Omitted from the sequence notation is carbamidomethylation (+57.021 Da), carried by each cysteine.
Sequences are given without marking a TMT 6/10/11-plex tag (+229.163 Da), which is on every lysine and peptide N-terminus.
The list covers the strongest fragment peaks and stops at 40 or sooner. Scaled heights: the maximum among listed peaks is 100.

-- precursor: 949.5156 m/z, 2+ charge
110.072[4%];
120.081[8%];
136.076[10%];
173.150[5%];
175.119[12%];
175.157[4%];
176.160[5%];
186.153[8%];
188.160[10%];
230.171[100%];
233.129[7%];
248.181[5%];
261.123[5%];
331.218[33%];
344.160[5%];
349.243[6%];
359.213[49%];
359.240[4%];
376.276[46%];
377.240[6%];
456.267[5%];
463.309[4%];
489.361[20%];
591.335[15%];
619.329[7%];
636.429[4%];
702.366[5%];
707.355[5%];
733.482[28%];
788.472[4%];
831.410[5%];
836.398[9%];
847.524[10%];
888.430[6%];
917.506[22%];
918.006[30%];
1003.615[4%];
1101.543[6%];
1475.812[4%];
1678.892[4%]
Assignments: 376.276 = y1 +K | 489.361 = y2 +I | 636.429 = y3 +F | 733.482 = y4 +P | 847.524 = y5 +N | 1003.615 = y7 +GV | 359.213 = b1 +E | 456.267 = b2 +P | 619.329 = b3 +Y | 1475.812 = y11-CH4SO | 702.366 = b4-CH4SO | 831.410 = b5-CH4SO | 888.430 = b6-CH4SO | 1101.543 = b8-CH4SO | 331.218 = a1 | 591.335 = a3 | 233.129 = PY-CO internal | 261.123 = PY internal | 120.081 = Imm-F | 136.076 = Imm-Y | 230.171 = cleaved tag
ID: EPYM(ox)EGVNPFIK 0.99
PTMs: oxidation on M4; Mass error: +5.5 ppm; Bond coverage: 9 of 11; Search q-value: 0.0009; Protein: Ras GTPase-activating protein 1 (Rasa1, E9PYG6); Residues: 941-952

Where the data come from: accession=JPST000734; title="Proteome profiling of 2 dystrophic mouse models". Organism(s): Mus musculus. Conditions of this sample: strain: C57BL/6 background; material: tibialis anterior muscle; health: mixed: healthy and Duchenne muscular dystrophy models; time: 80 weeks of age; multiplexed genotypes: wild type, mdx, mdx52 (3 mice each); fraction: IEF fraction 48. Digestion: trypsin. Which instrument and fragmentation? Q Exactive and HCD.